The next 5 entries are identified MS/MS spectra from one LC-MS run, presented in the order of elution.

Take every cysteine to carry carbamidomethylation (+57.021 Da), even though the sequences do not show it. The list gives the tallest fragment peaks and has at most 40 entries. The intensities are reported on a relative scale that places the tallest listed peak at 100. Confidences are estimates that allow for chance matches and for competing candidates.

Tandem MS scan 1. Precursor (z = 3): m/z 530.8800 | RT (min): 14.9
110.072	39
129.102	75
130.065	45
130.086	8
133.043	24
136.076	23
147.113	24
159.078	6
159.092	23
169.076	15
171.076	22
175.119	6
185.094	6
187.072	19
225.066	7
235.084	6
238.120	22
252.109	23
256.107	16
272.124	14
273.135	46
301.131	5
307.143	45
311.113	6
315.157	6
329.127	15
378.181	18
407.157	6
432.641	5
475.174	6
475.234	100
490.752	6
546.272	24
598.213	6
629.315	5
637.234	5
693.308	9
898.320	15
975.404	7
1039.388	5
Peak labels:
m/z 147.113: y1 +K
m/z 307.143: y2 +C
m/z 378.181: y3 +A
m/z 475.234: y4 +P
m/z 238.120: y4++
m/z 546.272: y5 +A
m/z 693.308: y6 +M[+15.9949]
m/z 1039.388: y9 +CGE
m/z 301.131: b2 +NW
m/z 898.320: b7
m/z 129.102: y1-H2O
m/z 130.086: y1-NH3
m/z 975.404: y9-CH4SO
m/z 637.234: y11-NH3++
m/z 273.135: a2
m/z 159.078: GE-CO internal
m/z 187.072: GE internal
m/z 252.109: NH internal
m/z 329.127: PAC internal
m/z 110.072: immonium H
m/z 133.043: immonium C(cam)
m/z 159.092: immonium W
Leading candidate: NWNHCGEM[+15.9949]APACK [99%]
Modifications: oxidation on M8; Precursor error: +0.5 ppm; Intensity explained: 73%; Backbone bonds with an ion: 8 of 12; Observed mass: 1589.618 Da; Residues the ladder does not order: N1-W2, N3-H4, C5-E7

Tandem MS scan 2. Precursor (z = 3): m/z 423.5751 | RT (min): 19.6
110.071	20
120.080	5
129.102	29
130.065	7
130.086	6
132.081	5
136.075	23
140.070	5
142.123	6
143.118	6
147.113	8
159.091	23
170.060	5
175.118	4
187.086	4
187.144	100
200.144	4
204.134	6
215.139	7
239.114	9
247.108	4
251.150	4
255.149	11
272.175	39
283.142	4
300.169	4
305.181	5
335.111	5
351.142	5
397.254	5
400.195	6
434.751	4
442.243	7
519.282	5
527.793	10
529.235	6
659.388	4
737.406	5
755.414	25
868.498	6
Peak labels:
m/z 147.113: y1 +K
m/z 204.134: y2 +G
m/z 305.181: y3 +T
m/z 442.243: y4 +H
m/z 755.414: y7 +ANK
m/z 868.498: y8 +I
m/z 434.751: y8++
m/z 527.793: y9++ +W
m/z 215.139: b2 +TI
m/z 129.102: y1-H2O
m/z 130.086: y1-NH3
m/z 737.406: y7-H2O
m/z 519.282: y9-NH3++
m/z 187.144: a2
m/z 239.114: HT internal
m/z 272.175: IW-CO internal
m/z 300.169: IW internal
m/z 110.071: immonium H
m/z 159.091: immonium W
Leading candidate: TIWIANKHTGK [99%]
Modifications: none; Precursor error: -0.2 ppm; Intensity explained: 71%; Backbone bonds with an ion: 7 of 10; Observed mass: 1267.703 Da; Residues the ladder does not order: T1-I2, A5-K7

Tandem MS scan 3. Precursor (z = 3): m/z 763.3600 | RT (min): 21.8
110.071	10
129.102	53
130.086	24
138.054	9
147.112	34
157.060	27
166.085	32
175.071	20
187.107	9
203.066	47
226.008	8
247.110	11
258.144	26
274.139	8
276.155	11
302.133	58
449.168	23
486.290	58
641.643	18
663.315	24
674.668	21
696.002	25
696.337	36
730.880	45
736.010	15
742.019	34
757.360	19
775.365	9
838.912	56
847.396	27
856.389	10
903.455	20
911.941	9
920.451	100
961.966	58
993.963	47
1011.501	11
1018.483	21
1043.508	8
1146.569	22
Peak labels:
m/z 147.112: y1 +K
m/z 276.155: y2 +E
m/z 486.290: y4 +PL
m/z 775.365: y6 +CE
m/z 903.455: y7 +K
m/z 1018.483: y8 +D
m/z 1146.569: y9 +K
m/z 730.880: y11++ +WK
m/z 838.912: y13++ +TD
m/z 920.451: y14++ +Y
m/z 993.963: y15++ +M[+15.9949]
m/z 1043.508: y16++ +V
m/z 696.002: y16+++
m/z 203.066: b2 +SD
m/z 302.133: b3 +V
m/z 449.168: b4 +M[+15.9949]
m/z 129.102: y1-H2O
m/z 130.086: y1-NH3
m/z 258.144: y2-H2O
m/z 911.941: y14-NH3++
m/z 961.966: y15-CH4SO++
m/z 1011.501: y16-CH4SO++
m/z 175.071: a2
m/z 274.139: a3
m/z 742.019: precursor-CH4SO+++
m/z 247.110: VM[+15.9949] internal
m/z 696.337: y16+++ isotope
Leading candidate: SDVM[+15.9949]YTDWKKDKCEPLEK [99%]
Modifications: oxidation on M4; Precursor error: +3.5 ppm; Intensity explained: 79%; Backbone bonds with an ion: 12 of 17; Observed mass: 2287.058 Da; Residues the ladder does not order: S1-D2, T6-D7, W8-K9, C13-E14, P15-L16

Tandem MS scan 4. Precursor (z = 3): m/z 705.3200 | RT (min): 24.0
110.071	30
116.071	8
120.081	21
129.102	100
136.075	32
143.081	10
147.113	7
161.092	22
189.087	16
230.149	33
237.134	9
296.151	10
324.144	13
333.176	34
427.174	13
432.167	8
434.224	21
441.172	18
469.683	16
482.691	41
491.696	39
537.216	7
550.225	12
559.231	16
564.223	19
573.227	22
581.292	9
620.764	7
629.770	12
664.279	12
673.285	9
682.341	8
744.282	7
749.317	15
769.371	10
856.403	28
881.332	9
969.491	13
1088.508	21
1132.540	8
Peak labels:
m/z 333.176: y3 +KGE
m/z 434.224: y4 +T
m/z 581.292: y5 +F
m/z 682.341: y6 +T
m/z 769.371: y7 +S
m/z 856.403: y8 +S
m/z 969.491: y9 +L
m/z 1132.540: y10 +Y
m/z 189.087: b2 +TS
m/z 744.282: b7
m/z 881.332: b8 +H
m/z 441.172: b8++
m/z 491.696: b9++ +T
m/z 573.227: b10++ +Y
m/z 629.770: b11++ +L
m/z 673.285: b12++ +S
m/z 432.167: b8-H2O++
m/z 482.691: b9-H2O++
m/z 564.223: b10-H2O++
m/z 620.764: b11-H2O++
m/z 664.279: b12-H2O++
m/z 161.092: a2
m/z 230.149: TK internal
m/z 110.071: immonium H
m/z 120.081: immonium F
m/z 136.075: immonium Y
Leading candidate: TSSDHTDHTYLSSTFTKGE [90%]
Modifications: none; Precursor error: +6.9 ppm; Intensity explained: 65%; Backbone bonds with an ion: 11 of 18; Observed mass: 2112.938 Da; Residues the ladder does not order: T1-S2, S3-D7, K17-E19

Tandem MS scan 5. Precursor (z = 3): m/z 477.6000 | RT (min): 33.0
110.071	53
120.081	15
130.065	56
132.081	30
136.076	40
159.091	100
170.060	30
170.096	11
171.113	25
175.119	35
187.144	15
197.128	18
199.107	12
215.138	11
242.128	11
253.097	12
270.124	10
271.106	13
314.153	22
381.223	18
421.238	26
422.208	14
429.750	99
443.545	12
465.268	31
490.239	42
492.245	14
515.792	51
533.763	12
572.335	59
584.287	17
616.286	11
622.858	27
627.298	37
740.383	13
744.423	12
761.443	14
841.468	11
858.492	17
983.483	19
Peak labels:
m/z 175.119: y1 +R
m/z 761.443: y6
m/z 381.223: y6++
m/z 858.492: y7 +P
m/z 429.750: y7++
m/z 465.268: y8++ +A
m/z 515.792: y9++ +T
m/z 572.335: y10++ +L
m/z 622.858: y11++ +T
m/z 841.468: y7-NH3
m/z 421.238: y7-NH3++
m/z 270.124: b2-H2O
m/z 187.144: TL-CO internal
m/z 197.128: TL-H2O internal
m/z 215.138: TL internal
m/z 136.076: immonium Y
m/z 159.091: immonium W
Leading candidate: WTLTAPPGYRLR [99%]
Modifications: none; Precursor error: -3.4 ppm; Intensity explained: 54%; Backbone bonds with an ion: 7 of 11; Observed mass: 1429.778 Da; Residues the ladder does not order: P7-L11

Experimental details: Biological source: Homo sapiens. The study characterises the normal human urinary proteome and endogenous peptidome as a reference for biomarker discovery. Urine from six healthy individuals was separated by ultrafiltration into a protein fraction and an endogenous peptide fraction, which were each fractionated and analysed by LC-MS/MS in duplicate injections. Sample conditions: material: urine; clinical group: healthy; extract: protein fraction (ultrafiltration retentate, digested); fraction: fraction 7-9; method: LC-MS/MS, Q Exactive. The method of fragmentation was HCD.